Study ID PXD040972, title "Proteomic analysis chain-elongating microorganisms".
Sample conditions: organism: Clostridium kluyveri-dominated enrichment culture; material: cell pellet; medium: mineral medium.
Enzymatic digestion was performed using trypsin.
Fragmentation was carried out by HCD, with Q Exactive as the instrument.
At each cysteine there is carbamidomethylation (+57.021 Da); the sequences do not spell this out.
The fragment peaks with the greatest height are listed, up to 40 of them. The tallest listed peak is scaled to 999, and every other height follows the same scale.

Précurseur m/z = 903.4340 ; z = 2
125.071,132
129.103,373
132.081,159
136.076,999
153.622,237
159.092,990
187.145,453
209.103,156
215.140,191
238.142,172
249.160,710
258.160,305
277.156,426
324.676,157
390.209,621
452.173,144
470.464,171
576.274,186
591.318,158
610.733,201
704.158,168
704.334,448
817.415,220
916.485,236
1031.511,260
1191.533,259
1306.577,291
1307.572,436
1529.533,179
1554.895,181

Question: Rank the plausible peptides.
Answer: TIWVDCDVIQADGGTR
Assignment confidence: 90%
Next best: -

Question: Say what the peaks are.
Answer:
imm(W) 159.09
y4 390.21
a2 187.15
y7 704.33
y12+i 1307.57
y12 1306.58
y10 1031.51
y11 1191.53
y9 916.49
y8 817.42
b2 215.14
y6 576.27

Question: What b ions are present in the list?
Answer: b2.